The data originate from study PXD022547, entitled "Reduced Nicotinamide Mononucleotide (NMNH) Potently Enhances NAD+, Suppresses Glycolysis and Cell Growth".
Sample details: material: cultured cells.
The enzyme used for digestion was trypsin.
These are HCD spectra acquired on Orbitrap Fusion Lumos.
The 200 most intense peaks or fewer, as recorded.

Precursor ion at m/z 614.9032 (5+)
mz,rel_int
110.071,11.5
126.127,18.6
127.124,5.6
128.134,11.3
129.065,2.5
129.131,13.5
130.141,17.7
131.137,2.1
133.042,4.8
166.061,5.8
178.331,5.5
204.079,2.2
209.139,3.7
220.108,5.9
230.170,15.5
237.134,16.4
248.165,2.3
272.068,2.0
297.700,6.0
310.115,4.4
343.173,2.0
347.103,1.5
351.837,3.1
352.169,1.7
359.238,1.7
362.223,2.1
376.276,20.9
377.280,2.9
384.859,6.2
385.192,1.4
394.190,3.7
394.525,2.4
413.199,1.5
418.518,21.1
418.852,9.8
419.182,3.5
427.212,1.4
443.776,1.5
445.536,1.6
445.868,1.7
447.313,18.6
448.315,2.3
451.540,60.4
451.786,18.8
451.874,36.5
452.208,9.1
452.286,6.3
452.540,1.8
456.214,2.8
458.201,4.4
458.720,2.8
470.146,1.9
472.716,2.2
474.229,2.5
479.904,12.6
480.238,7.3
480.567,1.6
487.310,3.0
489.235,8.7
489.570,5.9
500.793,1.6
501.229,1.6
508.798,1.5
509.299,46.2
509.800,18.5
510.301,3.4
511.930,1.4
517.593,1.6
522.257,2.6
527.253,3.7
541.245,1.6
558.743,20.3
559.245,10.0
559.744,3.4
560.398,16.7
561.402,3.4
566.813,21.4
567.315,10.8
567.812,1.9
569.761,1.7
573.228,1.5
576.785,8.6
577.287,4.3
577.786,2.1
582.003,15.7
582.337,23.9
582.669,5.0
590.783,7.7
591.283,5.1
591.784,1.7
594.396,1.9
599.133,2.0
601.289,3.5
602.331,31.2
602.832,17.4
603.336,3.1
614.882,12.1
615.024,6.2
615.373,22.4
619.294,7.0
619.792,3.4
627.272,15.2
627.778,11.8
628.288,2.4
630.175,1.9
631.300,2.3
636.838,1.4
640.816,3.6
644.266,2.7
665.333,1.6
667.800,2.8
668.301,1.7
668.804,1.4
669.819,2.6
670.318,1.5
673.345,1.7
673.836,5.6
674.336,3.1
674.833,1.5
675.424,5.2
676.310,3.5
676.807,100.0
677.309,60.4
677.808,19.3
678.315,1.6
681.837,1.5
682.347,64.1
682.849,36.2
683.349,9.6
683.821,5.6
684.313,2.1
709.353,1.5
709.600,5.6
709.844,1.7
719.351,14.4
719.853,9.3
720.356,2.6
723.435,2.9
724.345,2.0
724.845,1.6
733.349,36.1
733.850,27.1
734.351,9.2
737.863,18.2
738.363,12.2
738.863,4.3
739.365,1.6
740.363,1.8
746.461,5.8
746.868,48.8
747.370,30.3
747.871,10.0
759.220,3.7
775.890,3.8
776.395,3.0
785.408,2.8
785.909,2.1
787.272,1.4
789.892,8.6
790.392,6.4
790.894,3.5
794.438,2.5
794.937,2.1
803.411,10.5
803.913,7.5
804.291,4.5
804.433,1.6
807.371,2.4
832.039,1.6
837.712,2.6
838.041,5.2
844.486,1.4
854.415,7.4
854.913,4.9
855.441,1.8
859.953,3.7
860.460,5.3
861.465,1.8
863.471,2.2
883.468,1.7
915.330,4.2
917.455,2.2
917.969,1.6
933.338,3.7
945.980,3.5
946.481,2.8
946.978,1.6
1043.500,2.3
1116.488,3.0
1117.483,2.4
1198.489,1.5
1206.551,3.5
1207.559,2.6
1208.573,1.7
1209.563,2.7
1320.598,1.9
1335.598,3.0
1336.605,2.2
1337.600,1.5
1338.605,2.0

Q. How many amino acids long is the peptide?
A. 22 residues long.

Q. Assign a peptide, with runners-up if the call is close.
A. VHK(+229.16)EC(+57.02)C(+57.02)HGDLLEC(+57.02)ADDRADLAK(+229.16)
Confidence in the match: near certain, 99%
Also possible: none

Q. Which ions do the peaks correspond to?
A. 376.276 -> y1+ +K(+229.16); 447.313 -> y2+ +A; 560.398 -> y3+ +L; 675.424 -> y4+ +D; 746.461 -> y5+ +A; 451.786 -> y6++ +R; 509.299 -> y7++ +D; 566.813 -> y8++ +D; 602.331 -> y9++ +A; 682.347 -> y10++ +C(+57.02); 746.868 -> y11++ +E; 803.411 -> y12++ +L; 859.953 -> y13++ +L; 945.980 -> y15++ +GD; 237.134 -> b2+ +VH; 594.396 -> b3+ +K(+229.16); 297.700 -> b3++; 723.435 -> b4+ +E; 362.223 -> b4++; 883.468 -> b5+ +C(+57.02); 1043.500 -> b6+ +C(+57.02); 522.257 -> b6++; 590.783 -> b7++ +H; 394.190 -> b7+++; 619.294 -> b8++ +G; 413.199 -> b8+++; 676.807 -> b9++ +D; 451.540 -> b9+++; 733.349 -> b10++ +L; 489.235 -> b10+++; 789.892 -> b11++ +L; 854.415 -> b12++ +E; 837.712 -> b19+++; 673.345 -> y10-H2O++; 673.836 -> y10-NH3++; 737.863 -> y11-H2O++; 667.800 -> b9-H2O++; 724.345 -> b10-H2O++; 209.139 -> a2+; 310.115 -> int(HGD); 343.173 -> int(DRA); 347.103 -> int(C(+57.02)AD); 458.201 -> int(ADDR); 470.146 -> int(C(+57.02)HGD); 487.310 -> int(K(+229.16)E); 807.371 -> int(K(+229.16)EC(+57.02)C(+57.02)); 110.071 -> immonium H; 133.042 -> immonium C(cam); 230.170 -> tag ion; 126.127 -> tag reporter; 127.124 -> tag reporter; 128.134 -> tag reporter; 129.131 -> tag reporter; 130.141 -> tag reporter; 131.137 -> tag reporter; 377.280 -> y1+ isotope; 394.525 -> b7+++ isotope; 448.315 -> y2+ isotope; 451.874 -> b9+++ isotope; 452.208 -> b9+++ 2nd isotope; 452.286 -> y6++ isotope; 452.540 -> b9+++ 3rd isotope; 489.570 -> b10+++ isotope; 509.800 -> y7++ isotope; 510.301 -> y7++ 2nd isotope; 561.402 -> y3+ isotope; 567.315 -> y8++ isotope; 567.812 -> y8++ 2nd isotope; 591.283 -> b7++ isotope; 591.784 -> b7++ 2nd isotope; 602.832 -> y9++ isotope; 603.336 -> y9++ 2nd isotope; 619.792 -> b8++ isotope; 668.301 -> b9-H2O++ isotope; 668.804 -> b9-H2O++ 2nd isotope; 674.336 -> y10-NH3++ isotope; 674.833 -> y10-NH3++ 2nd isotope; 677.309 -> b9++ isotope; 677.808 -> b9++ 2nd isotope; 678.315 -> b9++ 3rd isotope; 682.849 -> y10++ isotope; 683.349 -> y10++ 2nd isotope; 724.845 -> b10-H2O++ isotope; 733.850 -> b10++ isotope; 734.351 -> b10++ 2nd isotope; 738.363 -> y11-H2O++ isotope; 738.863 -> y11-H2O++ 2nd isotope; 739.365 -> y11-H2O++ 3rd isotope; 747.370 -> y11++ isotope; 747.871 -> y11++ 2nd isotope; 790.392 -> b11++ isotope; 790.894 -> b11++ 2nd isotope; 803.913 -> y12++ isotope; 838.041 -> b19+++ isotope; 854.913 -> b12++ isotope; 860.460 -> y13++ isotope; 946.481 -> y15++ isotope; 946.978 -> y15++ 2nd isotope

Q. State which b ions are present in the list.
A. b2, b3, b4, b5, b6, b7, b8, b9, b10, b11, b12 and b19.